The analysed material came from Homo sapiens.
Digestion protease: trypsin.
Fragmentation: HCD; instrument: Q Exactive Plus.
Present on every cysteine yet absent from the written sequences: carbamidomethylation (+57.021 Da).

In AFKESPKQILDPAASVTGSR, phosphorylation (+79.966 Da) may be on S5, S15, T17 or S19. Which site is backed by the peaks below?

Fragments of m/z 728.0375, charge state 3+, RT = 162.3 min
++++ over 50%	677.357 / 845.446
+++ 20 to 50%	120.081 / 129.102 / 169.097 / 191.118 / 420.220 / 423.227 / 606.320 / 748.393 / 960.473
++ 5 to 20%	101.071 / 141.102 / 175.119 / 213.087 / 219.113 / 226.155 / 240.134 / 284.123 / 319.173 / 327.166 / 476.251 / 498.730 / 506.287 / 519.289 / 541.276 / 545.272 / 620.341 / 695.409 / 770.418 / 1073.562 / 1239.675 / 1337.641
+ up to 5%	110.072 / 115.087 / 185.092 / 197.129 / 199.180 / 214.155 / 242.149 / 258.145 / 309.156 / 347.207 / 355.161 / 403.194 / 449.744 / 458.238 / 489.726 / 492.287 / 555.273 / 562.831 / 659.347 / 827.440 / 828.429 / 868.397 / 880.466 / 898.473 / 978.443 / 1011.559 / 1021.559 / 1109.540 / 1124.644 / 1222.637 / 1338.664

Modification at S5 explains y6 at 606.320, y7 at 677.357 and y9 at 845.446; modification at S15 does not. The assignment to S5 agrees with y6 at 606.320, y7 at 677.357 and y9 at 845.446, while the assignment to T17 does not. Agreement with y6 at 606.320, y7 at 677.357 and y9 at 845.446 is found for S5 but not for S19. The answer is S5, corresponding to AFKES(ph)PKQILDPAASVTGSR.

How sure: very strong, 99%
Ions assigned:
  175.119 y1
  319.173 y3
  420.220 y4
  519.289 y5
  606.320 y6
  677.357 y7
  748.393 y8
  845.446 y9
  423.227 y9^2+
  960.473 y10
  1073.562 y11
  219.113 b2
  347.207 b3
  476.251 b4
  868.397 b7
  498.730 b8^2+
  1109.540 b9
  555.273 b9^2+
  1337.641 b11
  403.194 y4-NH3
  659.347 y7-H2O
  827.440 y9-H2O
  458.238 b4-H2O
  545.272 b5-H3PO4
  898.473 b8-H3PO4
  978.443 b8-H2O
  449.744 b8-H3PO4^2+
  489.726 b8-H2O^2+
  1011.559 b9-H3PO4
  506.287 b9-H3PO4^2+
  1124.644 b10-H3PO4
  562.831 b10-H3PO4^2+
  1239.675 b11-H3PO4
  620.341 b11-H3PO4^2+
  191.118 a2
  141.102 internal PA-CO
  169.097 internal PA
  185.092 internal DP-CO
  213.087 internal DP
  214.155 internal QI-CO
  226.155 internal PK
  240.134 internal PAA
  242.149 internal QI
  258.145 internal KE
  284.123 internal DPA
  327.166 internal PAAS
  355.161 internal DPAA
  695.409 internal PKQILD
  101.071 imm. Q
  120.081 imm. F